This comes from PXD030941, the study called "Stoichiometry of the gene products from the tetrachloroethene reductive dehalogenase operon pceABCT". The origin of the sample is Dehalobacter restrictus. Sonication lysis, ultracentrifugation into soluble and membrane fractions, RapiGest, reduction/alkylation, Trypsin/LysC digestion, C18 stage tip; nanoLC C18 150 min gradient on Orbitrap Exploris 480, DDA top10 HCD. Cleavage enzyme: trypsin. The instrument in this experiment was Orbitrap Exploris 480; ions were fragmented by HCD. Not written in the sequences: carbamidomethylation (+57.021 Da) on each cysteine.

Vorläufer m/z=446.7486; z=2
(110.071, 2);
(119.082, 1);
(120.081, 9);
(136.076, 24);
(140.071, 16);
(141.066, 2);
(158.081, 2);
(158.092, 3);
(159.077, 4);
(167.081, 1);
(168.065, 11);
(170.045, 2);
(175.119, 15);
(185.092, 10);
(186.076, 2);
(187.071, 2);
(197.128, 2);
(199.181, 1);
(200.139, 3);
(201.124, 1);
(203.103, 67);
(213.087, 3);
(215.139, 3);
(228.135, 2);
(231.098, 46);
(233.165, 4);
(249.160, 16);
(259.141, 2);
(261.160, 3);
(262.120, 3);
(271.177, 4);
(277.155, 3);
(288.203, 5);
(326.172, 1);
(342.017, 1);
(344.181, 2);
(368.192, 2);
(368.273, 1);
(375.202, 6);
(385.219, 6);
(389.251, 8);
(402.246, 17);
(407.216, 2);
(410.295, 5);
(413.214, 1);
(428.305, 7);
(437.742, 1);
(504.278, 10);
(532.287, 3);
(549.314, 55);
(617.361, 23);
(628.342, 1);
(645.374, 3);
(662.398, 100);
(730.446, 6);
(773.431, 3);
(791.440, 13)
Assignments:
175.119	y(1)
288.203	y(2)
402.246	y(3)
549.314	y(4)
662.398	y(5)
791.440	y(6)
231.098	b(2)
344.181	b(3)
158.092	y(1)-NH3
271.177	y(2)-NH3
385.219	y(3)-NH3
532.287	y(4)-NH3
645.374	y(5)-NH3
773.431	y(6)-H2O
213.087	b(2)-H2O
326.172	b(3)-H2O
203.103	a(2)
437.742	p-H2O²⁺
200.139	internal NL-CO
228.135	internal NL
233.165	internal LF-CO
261.160	internal LF
262.120	internal FN
375.202	internal LFN
120.081	imm(F)
Possible identities:
1. TELFNLR, probability 99%
Modifications: none | Theoretical neutral mass: 891.4814 Da | Share of listed intensity explained: 68% | Protein match: Large ribosomal subunit protein uL29 (rpmC, A0A857DGM9) | Measured neutral mass: 891.483 Da | Residues whose order the peaks leave open: none